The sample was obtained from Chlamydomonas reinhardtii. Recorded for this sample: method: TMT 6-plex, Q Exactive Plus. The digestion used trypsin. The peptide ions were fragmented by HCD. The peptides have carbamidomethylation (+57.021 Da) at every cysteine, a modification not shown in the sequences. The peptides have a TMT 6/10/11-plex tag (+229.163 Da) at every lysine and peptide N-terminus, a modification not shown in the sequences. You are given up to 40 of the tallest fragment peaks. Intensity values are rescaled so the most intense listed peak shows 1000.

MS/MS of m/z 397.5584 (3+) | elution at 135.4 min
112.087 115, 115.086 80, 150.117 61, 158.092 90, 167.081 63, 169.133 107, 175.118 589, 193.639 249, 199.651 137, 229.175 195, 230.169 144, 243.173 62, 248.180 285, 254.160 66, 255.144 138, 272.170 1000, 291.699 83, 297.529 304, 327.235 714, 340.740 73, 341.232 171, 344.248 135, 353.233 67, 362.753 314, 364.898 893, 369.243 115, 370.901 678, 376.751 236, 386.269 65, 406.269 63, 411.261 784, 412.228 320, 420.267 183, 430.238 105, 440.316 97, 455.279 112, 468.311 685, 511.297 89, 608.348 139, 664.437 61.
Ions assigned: 175.118 -> y1 +R; 272.170 -> y2 +P; 386.269 -> b1 +R; 193.639 -> b1 2+; 243.173 -> b2 2+ +V; 291.699 -> b3 2+ +P; 341.232 -> b4 2+ +V; 376.751 -> b5 2+ +A; 158.092 -> y1-NH3; 254.160 -> y2-H2O; 255.144 -> y2-NH3; 412.228 -> y4-H3PO4; 511.297 -> y5-H3PO4; 608.348 -> y6-H3PO4; 468.311 -> b2-NH3; 664.437 -> b4-NH3; 411.261 -> b6-H3PO4 2+; 364.898 -> p-H3PO4 3+; 112.087 -> immonium R-NH3; 230.169 -> tag ion
Assignment: RVPVAS[Phospho]PR
Chance of being right: 99%
PTMs: phosphorylation on S6; Calculated monoisotopic mass: 1189.6535 Da; Precursor mass error: -0.1 ppm; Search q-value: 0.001; Source protein: Uncharacterized protein (CHLRE_08g381483v5, A0A2K3DI23); Protein positions: 316-323; Organism: Chlamydomonas reinhardtii; Observed mass: 1189.653 Da; Order taken from the database: none